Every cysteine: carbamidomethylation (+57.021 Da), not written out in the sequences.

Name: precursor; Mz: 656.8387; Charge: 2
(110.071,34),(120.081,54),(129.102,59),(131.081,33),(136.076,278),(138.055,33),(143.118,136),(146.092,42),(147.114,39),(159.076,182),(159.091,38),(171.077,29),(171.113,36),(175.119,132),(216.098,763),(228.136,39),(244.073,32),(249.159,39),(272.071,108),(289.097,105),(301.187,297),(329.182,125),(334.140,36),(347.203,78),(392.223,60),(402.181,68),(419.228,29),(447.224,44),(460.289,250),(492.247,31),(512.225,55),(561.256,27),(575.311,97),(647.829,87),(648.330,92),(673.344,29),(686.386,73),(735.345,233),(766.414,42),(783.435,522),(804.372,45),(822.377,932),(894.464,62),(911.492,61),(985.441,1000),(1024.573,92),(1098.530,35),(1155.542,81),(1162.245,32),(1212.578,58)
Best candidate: QCLQPPEATLR (prob. 99%)
Formula: C55H93N17O18S; Backbone bonds with an ion: 6 of 10; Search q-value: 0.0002; Neutral mass: 1311.663 Da; Residues whose order the peaks leave open: Q1-C2, P6-E7, A8-L10
Identified fragments:
m/z 783.435: y(7)
m/z 460.289: y(4)
m/z 175.119: y(1)
m/z 272.071: b(2)-NH3
m/z 289.097: b(2)
m/z 1024.573: y(9)
m/z 648.330: p-NH3 2+
m/z 647.829: p-H2O 2+
m/z 686.386: y(6)
m/z 402.181: b(3)
m/z 894.464: y(8)-NH3
m/z 911.492: y(8)
m/z 392.223: y(7) 2+
m/z 512.225: b(4)-H2O
m/z 766.414: y(7)-NH3
Probably mixed in: TGGLYSCDITAR (2+, m/z 657.31): b(2) 159.076, b(3) 216.098, b(4) 329.182, y(3) 347.203, b(5) 492.247, y(6) 735.345, y(7) 822.377, y(8) 985.441, y(9) 1098.530, y(10) 1155.542, y(11) 1212.578

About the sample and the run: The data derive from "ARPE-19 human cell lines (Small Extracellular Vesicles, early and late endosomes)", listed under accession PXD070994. Source organism: Homo sapiens. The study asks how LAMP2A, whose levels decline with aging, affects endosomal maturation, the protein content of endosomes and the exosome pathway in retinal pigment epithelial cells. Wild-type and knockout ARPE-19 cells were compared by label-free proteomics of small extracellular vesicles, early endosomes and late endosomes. Conditions of this sample: strain: ARPE-19; material: late endosomes; genotype: wild type. Digestion of the proteins employed trypsin. Mass spectrometer: Q Exactive HF.